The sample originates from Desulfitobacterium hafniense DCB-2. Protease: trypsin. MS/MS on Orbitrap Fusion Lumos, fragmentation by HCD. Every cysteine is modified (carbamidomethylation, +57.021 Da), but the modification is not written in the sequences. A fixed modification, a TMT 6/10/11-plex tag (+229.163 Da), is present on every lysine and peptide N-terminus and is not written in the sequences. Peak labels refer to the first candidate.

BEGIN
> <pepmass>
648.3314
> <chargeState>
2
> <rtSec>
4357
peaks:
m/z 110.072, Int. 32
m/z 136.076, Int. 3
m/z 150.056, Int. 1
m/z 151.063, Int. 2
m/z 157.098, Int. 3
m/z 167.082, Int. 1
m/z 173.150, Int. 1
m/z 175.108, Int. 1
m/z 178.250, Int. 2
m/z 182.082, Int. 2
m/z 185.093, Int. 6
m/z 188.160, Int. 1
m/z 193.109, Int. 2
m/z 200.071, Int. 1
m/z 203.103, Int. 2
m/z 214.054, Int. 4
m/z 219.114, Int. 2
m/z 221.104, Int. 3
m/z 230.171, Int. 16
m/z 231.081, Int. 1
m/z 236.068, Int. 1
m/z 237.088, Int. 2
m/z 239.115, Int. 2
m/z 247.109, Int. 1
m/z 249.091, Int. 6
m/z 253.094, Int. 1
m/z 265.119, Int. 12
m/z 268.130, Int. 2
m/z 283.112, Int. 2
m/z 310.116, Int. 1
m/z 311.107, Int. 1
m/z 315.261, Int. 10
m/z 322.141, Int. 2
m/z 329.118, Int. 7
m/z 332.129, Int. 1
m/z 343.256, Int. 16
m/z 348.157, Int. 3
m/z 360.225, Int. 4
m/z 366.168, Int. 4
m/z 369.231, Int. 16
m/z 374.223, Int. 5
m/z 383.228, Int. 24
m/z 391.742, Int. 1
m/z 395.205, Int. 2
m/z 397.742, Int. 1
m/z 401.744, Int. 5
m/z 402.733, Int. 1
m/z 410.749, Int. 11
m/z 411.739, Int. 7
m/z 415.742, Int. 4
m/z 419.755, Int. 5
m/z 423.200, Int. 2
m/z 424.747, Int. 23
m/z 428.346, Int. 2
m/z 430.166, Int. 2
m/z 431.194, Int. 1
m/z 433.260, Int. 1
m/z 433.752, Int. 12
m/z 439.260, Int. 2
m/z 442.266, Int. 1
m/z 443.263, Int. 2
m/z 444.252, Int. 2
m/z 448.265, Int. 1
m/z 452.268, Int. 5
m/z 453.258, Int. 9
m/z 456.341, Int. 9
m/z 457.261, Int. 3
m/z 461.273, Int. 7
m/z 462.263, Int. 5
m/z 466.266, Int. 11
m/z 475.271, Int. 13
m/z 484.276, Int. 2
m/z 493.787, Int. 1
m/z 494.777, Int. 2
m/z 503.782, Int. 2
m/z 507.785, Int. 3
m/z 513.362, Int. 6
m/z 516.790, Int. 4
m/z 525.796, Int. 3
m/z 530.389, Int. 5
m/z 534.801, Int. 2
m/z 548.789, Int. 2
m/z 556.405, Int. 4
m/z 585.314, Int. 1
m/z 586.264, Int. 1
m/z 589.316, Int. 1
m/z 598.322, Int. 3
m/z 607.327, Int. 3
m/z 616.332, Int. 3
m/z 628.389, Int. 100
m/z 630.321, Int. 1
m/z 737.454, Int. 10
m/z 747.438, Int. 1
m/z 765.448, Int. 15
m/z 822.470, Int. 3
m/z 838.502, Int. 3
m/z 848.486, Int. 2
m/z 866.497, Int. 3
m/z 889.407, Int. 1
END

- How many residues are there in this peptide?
  9 residues in total.

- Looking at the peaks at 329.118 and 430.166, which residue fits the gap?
  Measured gap 101.048 versus residue mass 101.048: a match to threonine (T).

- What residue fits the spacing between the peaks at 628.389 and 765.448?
  Difference 137.059, in line with histidine (H) (residue mass 137.059).

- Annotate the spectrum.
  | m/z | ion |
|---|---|
| 182.082 | y1 +Y |
| 329.118 | y2 +M[Oxidation] |
| 430.166 | y3 +T |
| 343.256 | b1 +I |
| 456.341 | b2 +I |
| 513.362 | b3 +G |
| 628.389 | b4 +D |
| 765.448 | b5 +H |
| 383.228 | b5(2+) |
| 866.497 | b6 +T |
| 433.752 | b6(2+) |
| 484.276 | b7(2+) +T |
| 265.119 | y2-CH4SO |
| 311.107 | y2-H2O |
| 366.168 | y3-CH4SO |
| 889.407 | y8-CH4SO |
| 747.438 | b5-H2O |
| 374.223 | b5-H2O(2+) |
| 848.486 | b6-H2O |
| 424.747 | b6-H2O(2+) |
| 475.271 | b7-H2O(2+) |
| 548.789 | b8-H2O(2+) |
| 315.261 | a1 |
| 428.346 | a2 |
| 737.454 | a5 |
| 838.502 | a6 |
| 616.332 | prec-CH4SO(2+) |
| 175.108 | internal-TT-CO |
| 185.093 | internal-TT-H2O |
| 203.103 | internal-TT |
| 221.104 | internal-HT-H2O |
| 231.081 | internal-TM[Oxidation]-H2O |
| 239.115 | internal-HT |
| 249.091 | internal-TM[Oxidation] |
| 253.094 | internal-DH |
| 310.116 | internal-GDH |
| 423.200 | internal-IGDH |
| 110.072 | Imm-H |
| 136.076 | Imm-Y |
| 230.171 | intact tag |

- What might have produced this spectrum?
  IIGDHTTM[Oxidation]Y
Assignment confidence: 0.99
Other possibilities: none